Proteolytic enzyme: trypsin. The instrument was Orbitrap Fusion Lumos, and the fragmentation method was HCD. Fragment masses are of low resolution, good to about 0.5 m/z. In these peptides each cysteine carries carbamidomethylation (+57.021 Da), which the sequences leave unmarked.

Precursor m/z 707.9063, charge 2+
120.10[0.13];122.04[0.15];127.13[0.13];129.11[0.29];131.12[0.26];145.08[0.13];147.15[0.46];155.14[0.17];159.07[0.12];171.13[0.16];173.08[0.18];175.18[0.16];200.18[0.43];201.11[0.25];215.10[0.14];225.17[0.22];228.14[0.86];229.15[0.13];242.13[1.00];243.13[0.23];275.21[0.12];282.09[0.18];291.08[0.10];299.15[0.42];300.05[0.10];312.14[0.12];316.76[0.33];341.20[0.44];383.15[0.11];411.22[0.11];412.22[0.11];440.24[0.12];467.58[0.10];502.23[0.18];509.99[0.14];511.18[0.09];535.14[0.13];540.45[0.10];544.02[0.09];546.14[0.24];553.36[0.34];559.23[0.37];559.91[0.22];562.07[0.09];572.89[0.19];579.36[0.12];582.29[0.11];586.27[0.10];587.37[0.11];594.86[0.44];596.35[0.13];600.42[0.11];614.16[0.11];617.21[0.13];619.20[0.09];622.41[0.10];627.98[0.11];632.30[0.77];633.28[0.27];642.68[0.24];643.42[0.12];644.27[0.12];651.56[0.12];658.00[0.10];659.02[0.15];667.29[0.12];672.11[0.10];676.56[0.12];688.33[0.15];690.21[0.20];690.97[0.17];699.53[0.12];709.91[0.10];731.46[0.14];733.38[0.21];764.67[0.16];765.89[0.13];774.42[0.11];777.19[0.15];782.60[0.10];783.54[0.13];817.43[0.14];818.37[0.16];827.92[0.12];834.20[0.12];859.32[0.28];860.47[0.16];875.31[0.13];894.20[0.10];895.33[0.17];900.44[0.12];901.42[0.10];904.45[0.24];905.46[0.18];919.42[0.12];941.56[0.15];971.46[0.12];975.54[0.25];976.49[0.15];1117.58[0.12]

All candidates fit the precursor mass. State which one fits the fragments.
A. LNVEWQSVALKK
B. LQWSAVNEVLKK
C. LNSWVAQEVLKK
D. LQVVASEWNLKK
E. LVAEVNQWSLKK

D, that is, LQVVASEWNLKK. Matched fragment ions of the b and y series: 5 for A, 7 for B, 5 for C, 13 for D and 4 for E.

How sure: firm, 99%
Annotated peaks: 147.15 = y1 +K, 275.21 = y2 +K, 502.23 = y4 +NL, 688.33 = y5 +W, 817.43 = y6 +E, 904.45 = y7 +S, 975.54 = y8 +A, 587.37 = y10^2 +VV, 242.13 = b2 +LQ, 341.20 = b3 +V, 440.24 = b4 +V, 129.11 = y1-18, 225.17 = b2-17, 159.07 = immonium W, 905.46 = y7 13C, 976.49 = y8 13C